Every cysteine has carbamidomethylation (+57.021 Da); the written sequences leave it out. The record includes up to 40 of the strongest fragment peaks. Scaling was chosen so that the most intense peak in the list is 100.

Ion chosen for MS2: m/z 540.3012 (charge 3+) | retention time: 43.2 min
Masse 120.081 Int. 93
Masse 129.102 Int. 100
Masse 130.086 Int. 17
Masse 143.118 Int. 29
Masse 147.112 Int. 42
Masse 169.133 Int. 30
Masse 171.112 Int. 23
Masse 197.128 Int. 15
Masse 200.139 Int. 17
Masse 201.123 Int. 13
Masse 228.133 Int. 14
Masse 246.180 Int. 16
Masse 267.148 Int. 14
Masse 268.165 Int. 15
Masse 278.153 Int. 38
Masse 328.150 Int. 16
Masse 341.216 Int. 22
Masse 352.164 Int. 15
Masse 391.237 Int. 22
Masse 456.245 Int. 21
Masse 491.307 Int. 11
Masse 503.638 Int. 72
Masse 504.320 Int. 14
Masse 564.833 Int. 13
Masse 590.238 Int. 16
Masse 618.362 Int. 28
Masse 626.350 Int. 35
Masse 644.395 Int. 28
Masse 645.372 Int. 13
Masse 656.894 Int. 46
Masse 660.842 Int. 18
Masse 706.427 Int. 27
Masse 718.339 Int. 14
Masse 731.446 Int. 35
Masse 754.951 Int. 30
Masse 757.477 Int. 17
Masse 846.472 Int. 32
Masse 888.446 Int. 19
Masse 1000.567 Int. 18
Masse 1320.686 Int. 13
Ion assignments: 147.11: y1 +K, 278.15: y2 +M, 391.24: y3 +I, 504.32: y4 +L, 618.36: y5 +N, 731.45: y6 +L, 846.47: y7 +D, 1320.69: y11, 660.84: y11++, 171.11: b2 +VA, 626.35: b6, 888.45: b8 +FD, 129.10: y1-H2O, 130.09: y1-NH3, 143.12: a2, 200.14: int AK, 228.13: int LN, 328.15: int PTE, 341.22: int LNL, 456.25: int KPTE, 120.08: imm. F
Proposed sequence: VAKPTEFDLNLIMK
Assignment confidence: confident, 99%
Modified residues: none
Formula: C74H123N17O21S
Calculated monoisotopic mass: 1617.8800 Da
Precursor error: +1.1 ppm
Share of listed intensity explained: 61%
Bonds covered: 10 of 13
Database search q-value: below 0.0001
Source protein: Uncharacterized protein (NEZAVI_LOCUS5394, A0A9P0H2I1)
Location: 86-99
Taxon: Nezara viridula
Neutral mass: 1617.882 Da
Residues whose order the peaks leave open: V1-A2, P4-E6

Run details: The sample comes from Nezara viridula. Conditions of this sample: material: salivary glands; sex and stage: mature female; extract: soluble protein extract, trypsin digest. The enzyme used for digestion was trypsin. The instrument was Q Exactive Plus.